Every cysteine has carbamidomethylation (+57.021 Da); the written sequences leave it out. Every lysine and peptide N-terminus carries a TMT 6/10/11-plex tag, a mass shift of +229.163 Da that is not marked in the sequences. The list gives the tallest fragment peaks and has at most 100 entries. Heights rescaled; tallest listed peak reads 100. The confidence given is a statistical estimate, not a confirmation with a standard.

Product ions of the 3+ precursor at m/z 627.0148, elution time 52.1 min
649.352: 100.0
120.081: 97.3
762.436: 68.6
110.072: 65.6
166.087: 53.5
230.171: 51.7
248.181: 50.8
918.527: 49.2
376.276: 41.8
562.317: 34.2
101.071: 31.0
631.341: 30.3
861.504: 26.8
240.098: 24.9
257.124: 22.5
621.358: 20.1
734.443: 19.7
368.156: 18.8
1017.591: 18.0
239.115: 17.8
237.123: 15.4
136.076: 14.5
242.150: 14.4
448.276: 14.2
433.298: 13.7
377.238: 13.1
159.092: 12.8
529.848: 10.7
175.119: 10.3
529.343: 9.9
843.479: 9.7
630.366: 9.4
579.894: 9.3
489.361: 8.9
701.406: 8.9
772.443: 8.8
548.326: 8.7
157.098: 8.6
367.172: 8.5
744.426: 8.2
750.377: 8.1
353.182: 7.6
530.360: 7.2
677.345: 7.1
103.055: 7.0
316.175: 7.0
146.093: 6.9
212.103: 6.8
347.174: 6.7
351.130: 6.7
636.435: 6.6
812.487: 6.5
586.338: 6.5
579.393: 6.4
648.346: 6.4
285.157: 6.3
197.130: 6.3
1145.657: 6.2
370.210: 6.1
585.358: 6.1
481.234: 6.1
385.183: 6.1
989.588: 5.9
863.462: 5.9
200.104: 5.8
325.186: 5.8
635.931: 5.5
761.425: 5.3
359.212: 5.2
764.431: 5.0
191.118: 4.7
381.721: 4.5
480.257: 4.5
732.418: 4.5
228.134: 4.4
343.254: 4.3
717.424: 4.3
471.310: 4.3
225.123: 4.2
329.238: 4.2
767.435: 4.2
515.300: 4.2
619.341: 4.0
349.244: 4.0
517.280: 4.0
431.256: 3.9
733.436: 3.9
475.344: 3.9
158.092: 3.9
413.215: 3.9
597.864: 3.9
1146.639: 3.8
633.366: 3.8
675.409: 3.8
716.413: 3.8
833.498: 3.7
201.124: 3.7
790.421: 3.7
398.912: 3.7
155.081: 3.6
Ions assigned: 166.087 -> y1, 237.123 -> y2, 377.238 -> b1, 448.276 -> b2, 562.317 -> b3, 649.352 -> b4, 762.436 -> b5, 861.504 -> b6, 918.527 -> b7, 1017.591 -> b8, 1145.657 -> b9, 347.174 -> y3-H2O, 631.341 -> b4-H2O, 744.426 -> b5-H2O, 349.244 -> a1, 621.358 -> a4, 734.443 -> a5, 285.157 -> int. GVQ, 370.210 -> int. QQL, 385.183 -> int. QQQ, 413.215 -> int. GVQQ, 101.071 -> imm(Q), 120.081 -> imm(F), 230.171 -> intact tag
Best hit: FANSLVGVQQQLQAF (99%)
PTMs: only the fixed ones; Formula: C83[13C]4H136N21[15N]O24; Mass error: +1.2 ppm; Matched intensity: 50%; Cleavages seen: 11 of 14; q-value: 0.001; From protein: Spectrin beta chain, non-erythrocytic 1 (SPTBN1, Q01082); Precursor neutral mass: 1878.023 Da; Cleavage: one end was not made by the enzyme

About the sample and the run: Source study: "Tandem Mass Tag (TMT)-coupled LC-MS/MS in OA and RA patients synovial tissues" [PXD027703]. Organism: Homo sapiens. The sample: run type: fraction series; material: synovial tissue; mixed groups: rheumatoid arthritis pools and osteoarthritis pools; extract: high pH reversed-phase peptide fraction. The sample was digested using trypsin. Acquired on Q Exactive with HCD.